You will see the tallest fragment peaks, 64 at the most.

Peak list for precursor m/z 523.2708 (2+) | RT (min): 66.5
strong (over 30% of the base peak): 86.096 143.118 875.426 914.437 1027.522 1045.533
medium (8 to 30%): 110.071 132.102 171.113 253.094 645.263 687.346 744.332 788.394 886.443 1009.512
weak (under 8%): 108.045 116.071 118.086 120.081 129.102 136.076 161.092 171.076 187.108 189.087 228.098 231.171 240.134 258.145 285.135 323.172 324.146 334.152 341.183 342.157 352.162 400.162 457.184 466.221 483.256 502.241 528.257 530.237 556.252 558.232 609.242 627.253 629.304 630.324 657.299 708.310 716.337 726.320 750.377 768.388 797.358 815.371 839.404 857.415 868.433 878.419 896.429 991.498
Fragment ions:
y1+: 132.102
y2+: 231.171
y4+: 483.256
y5+: 630.324
y6+: 687.346
y7+: 788.394
y8+: 875.426
b2+: 171.113
b3+: 258.145
b8+: 815.371
b9+: 914.437
y8-H2O+: 857.415
b3-H2O+: 240.134
b4-H2O+: 341.183
b8-H2O+: 797.358
b9-H2O+: 896.429
a2+: 143.118
a9+: 886.443
p+: 1045.533
internal-ST-CO: 161.092
internal-ST-H2O: 171.076
internal-ST: 189.087
internal-HD: 253.094
internal-FH: 285.135
internal-GFH: 342.157
internal-HDV: 352.162
internal-FHD: 400.162
internal-GFHD: 457.184
Imm-L/I: 86.096
Imm-H: 110.071
Imm-F: 120.081
Possible identities:
1. GLSTGFHDVL [very strong]
Elemental formula: C47H72N12O15; Theoretical neutral mass: 1044.5240 Da; Explained intensity: 74%; Cleavages seen: 7 of 9; From protein: Proton-coupled zinc antiporter SLC30A5 (SLC30A5, Q8TAD4); Position in protein: 737-746; Protein's organism: Homo sapiens

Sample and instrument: Taxon: Homo sapiens. Sample conditions: run type: fraction series; strain: SK-N-MC expressing HLA-A*02:01; material: cells; health: Ewing sarcoma; treatment: untreated; extract: HLA class I peptides (bb7.2 immunoprecipitation); fraction: 4. Note that the peptides were measured with no protease digestion. MS/MS acquired on Orbitrap Fusion.